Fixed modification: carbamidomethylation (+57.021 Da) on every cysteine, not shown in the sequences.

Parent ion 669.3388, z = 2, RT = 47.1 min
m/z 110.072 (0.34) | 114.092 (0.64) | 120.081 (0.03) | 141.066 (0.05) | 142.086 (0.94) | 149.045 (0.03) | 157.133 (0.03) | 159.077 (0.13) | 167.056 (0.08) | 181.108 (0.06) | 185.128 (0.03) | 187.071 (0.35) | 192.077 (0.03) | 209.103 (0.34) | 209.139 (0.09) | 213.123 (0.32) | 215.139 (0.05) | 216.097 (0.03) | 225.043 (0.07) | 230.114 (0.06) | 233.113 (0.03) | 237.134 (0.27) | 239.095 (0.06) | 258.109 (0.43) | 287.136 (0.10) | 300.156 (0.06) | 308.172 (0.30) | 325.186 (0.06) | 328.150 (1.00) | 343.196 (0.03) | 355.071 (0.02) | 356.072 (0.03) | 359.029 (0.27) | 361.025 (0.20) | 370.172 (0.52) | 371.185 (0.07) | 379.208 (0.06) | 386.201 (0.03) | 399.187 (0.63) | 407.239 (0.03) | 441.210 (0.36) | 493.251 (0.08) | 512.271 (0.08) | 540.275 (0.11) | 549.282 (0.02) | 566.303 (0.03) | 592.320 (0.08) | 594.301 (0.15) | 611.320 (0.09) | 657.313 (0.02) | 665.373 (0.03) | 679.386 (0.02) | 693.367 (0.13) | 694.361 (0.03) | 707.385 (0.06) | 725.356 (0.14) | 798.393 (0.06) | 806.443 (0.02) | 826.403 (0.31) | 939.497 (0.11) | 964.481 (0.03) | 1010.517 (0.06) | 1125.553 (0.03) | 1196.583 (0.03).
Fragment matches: {"y2": 233.113, "y3": 370.172, "y4": 441.210, "y5": 540.275, "y6": 611.320, "y7": 725.356, "y8": 826.403, "y9": 939.497, "y10": 1010.517, "y11": 1125.553, "y12": 1196.583, "b1": 142.086, "b2": 213.123, "b3": 328.150, "b4": 399.187, "b5": 512.271, "b8": 798.393, "b12-NH3++": 594.301, "a1": 114.092, "a2": 185.128, "a3": 300.156, "AD-CO internal": 159.077, "AH-CO internal": 181.108, "AD internal": 187.071, "AH internal": 209.103, "HV-CO internal": 209.139, "LT internal": 215.139, "TN internal": 216.097, "HV internal": 237.134, "ADA internal": 258.109, "TNA internal": 287.136, "VAH internal": 308.172, "AVAH internal": 379.208, "TNAV internal": 386.201, "VAHV internal": 407.239, "imm H": 110.072}
Likeliest peptide: (ac)-VADALTNAVAHVD
Est. probability: 0.99
Elemental formula: C57H92N16O21 | Calculated monoisotopic mass: 1336.6623 Da | Mass error: +0.6 ppm | Share of listed intensity explained: 83% | Protein: Hemoglobin subunit alpha (HBA1, P69905) | Protein positions: 63-75 | Precursor neutral mass: 1336.663 Da | Order not fixed by the main ion series: V12-D13

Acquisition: Sample organism: Homo sapiens. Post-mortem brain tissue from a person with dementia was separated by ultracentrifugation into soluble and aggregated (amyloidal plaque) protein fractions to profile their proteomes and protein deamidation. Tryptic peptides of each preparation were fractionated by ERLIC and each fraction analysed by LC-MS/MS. Conditions of this sample: run type: fraction series; material: post-mortem brain tissue; clinical group: dementia; fraction: ERLIC fraction 11. The experiment used HCD for fragmentation.